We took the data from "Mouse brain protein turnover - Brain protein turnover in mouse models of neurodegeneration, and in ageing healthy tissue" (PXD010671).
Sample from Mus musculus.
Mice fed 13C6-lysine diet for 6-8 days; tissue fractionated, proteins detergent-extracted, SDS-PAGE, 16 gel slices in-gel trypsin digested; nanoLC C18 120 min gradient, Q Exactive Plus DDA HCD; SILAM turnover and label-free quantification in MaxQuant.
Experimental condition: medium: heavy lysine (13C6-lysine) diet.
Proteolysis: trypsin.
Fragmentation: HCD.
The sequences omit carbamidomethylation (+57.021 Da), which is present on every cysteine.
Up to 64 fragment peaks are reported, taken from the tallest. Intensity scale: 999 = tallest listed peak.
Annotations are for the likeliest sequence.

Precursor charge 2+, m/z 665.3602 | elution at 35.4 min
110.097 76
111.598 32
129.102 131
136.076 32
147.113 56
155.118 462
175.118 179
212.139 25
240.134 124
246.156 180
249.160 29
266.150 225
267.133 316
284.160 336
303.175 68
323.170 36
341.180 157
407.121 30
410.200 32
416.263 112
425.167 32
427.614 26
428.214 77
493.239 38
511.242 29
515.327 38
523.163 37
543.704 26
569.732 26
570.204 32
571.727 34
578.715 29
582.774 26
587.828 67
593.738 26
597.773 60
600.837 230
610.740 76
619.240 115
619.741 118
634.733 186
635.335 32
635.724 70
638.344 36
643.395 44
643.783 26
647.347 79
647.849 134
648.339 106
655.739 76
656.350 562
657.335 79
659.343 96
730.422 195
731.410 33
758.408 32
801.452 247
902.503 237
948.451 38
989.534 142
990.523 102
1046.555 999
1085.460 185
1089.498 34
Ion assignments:
175.118	y1
303.175	y2
416.263	y3
515.327	y4
643.395	y5
730.422	y6
801.452	y7
902.503	y8
989.534	y9
1046.555	y10
587.828	y11++
284.160	b2
341.180	b3
428.214	b4
266.150	b2-H2O
267.133	b2-NH3
323.170	b3-H2O
410.200	b4-H2O
511.242	b5-H2O
656.350	precursor-H2O++
Likeliest peptide: [+26.0157]-EKGSTASQVLQR, probability 85%; alternatively something unlisted, probability 15%
Modified residues: an acetaldehyde adduct on the N-terminus; Matched intensity: 54%; Bond coverage: 11 of 11; Organism: Mus musculus